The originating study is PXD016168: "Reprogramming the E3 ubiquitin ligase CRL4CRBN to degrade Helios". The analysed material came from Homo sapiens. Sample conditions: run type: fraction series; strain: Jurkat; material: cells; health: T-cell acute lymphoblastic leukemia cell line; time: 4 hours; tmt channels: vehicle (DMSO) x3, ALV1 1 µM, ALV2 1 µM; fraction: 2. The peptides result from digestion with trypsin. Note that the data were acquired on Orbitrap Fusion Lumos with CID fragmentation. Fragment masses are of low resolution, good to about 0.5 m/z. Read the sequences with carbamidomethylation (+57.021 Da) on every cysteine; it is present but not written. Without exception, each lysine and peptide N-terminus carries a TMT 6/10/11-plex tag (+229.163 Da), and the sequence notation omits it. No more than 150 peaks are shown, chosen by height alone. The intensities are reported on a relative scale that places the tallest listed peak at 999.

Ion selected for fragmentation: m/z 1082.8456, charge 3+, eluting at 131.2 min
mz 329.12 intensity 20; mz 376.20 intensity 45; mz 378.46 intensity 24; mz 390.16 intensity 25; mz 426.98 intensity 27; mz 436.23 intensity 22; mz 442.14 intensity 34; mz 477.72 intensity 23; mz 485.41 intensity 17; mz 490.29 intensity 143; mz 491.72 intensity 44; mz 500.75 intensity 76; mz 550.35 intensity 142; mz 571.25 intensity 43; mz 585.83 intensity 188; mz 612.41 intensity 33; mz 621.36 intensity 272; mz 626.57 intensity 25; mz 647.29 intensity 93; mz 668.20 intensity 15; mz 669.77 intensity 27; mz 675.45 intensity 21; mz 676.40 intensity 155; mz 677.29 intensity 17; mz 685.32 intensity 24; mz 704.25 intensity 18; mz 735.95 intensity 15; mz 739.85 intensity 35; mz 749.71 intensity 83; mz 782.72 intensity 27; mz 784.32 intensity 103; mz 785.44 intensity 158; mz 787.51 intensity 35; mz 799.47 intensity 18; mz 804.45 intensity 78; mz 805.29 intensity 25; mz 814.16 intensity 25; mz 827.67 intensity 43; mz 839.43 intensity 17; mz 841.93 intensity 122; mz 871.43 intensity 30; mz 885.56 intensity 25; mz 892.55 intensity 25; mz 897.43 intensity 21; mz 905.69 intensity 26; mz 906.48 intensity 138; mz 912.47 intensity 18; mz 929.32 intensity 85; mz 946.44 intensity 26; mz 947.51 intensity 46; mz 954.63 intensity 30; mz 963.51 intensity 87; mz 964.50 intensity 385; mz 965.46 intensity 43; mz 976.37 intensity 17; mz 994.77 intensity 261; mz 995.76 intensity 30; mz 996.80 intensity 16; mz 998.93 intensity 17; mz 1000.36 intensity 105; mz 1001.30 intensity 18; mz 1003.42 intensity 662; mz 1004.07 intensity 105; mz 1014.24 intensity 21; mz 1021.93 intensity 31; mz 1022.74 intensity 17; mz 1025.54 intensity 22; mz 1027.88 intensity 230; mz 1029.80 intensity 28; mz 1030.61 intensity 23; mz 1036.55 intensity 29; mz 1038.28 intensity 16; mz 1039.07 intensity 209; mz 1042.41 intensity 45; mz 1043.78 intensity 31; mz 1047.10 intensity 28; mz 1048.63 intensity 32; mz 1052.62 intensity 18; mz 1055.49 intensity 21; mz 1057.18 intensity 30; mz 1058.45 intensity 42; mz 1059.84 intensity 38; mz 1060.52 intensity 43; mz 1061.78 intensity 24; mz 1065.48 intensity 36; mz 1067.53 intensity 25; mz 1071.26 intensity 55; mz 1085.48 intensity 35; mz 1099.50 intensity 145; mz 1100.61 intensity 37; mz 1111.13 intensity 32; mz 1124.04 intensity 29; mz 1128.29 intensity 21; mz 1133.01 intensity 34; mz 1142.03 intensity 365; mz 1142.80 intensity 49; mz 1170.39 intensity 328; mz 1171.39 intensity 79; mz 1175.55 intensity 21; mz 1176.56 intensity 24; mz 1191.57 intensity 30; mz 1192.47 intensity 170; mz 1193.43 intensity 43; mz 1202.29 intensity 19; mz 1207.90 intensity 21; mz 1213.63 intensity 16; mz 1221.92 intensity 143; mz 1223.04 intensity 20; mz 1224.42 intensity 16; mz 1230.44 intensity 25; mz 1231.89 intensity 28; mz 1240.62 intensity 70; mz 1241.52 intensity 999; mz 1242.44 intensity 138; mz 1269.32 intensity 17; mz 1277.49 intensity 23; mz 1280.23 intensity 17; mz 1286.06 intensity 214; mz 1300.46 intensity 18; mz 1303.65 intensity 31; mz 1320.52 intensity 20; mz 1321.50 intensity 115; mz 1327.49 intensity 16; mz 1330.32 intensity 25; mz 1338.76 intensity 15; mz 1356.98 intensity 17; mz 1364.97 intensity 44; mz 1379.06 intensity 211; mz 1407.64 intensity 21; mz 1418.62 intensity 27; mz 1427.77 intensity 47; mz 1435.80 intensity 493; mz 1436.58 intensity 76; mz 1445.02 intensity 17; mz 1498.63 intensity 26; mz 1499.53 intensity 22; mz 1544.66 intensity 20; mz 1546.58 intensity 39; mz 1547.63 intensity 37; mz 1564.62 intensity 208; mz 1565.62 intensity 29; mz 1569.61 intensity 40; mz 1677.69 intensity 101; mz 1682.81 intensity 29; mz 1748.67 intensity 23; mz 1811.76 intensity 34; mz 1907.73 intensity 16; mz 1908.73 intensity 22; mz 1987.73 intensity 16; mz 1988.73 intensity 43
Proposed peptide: CWAHSEVAAPCALENEDICQWNK
Match confidence: 99%
Lower-ranked matches: none
Molecular formula: C134[13C]8H214N36[15N]2O43S3; Monoisotopic mass: 3245.5098 Da; Precursor error: +1.6 ppm; Intensity explained: 74%; Bond coverage: 20 of 22; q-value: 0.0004; Species: Homo sapiens; Neutral mass: 3245.515 Da; Order not fixed by the main ion series: W2-A3, P10-C11
Marked peaks: {"376.20": "y1", "490.29": "y2", "676.40": "y3", "804.45": "y4", "964.50": "y5", "1192.47": "y7", "1321.50": "y8", "1435.80": "y9", "1564.62": "y10", "1677.69": "y11", "1748.67": "y12", "1003.42": "y14^2", "1039.07": "y15^2", "1124.04": "y17^2", "390.16": "b1", "647.29": "b3", "784.32": "b4", "871.43": "b5", "1000.36": "b6", "1099.50": "b7", "550.35": "b7^2", "1170.39": "b8", "585.83": "b8^2", "1241.52": "b9", "621.36": "b9^2", "1498.63": "b11", "749.71": "b11^2", "1569.61": "b12", "785.44": "b12^2", "1682.81": "b13", "841.93": "b13^2", "1811.76": "b14", "906.48": "b14^2", "963.51": "b15^2", "1027.88": "b16^2", "1085.48": "b17^2", "1142.03": "b18^2", "1221.92": "b19^2", "1286.06": "b20^2", "1379.06": "b21^2", "1060.52": "y6-17", "1175.55": "y7-17", "1303.65": "y8-18", "1418.62": "y9-17", "994.77": "y14-18^2 or y14-17^2", "677.29": "y3 M+1", "805.29": "y4 M+1", "965.46": "y5 M+1", "1001.30": "b6 M+1", "1100.61": "b7 M+1", "1171.39": "b8 M+1", "1193.43": "y7 M+1", "1242.44": "b9 M+1", "1499.53": "b11 M+1", "1565.62": "y10 M+1"}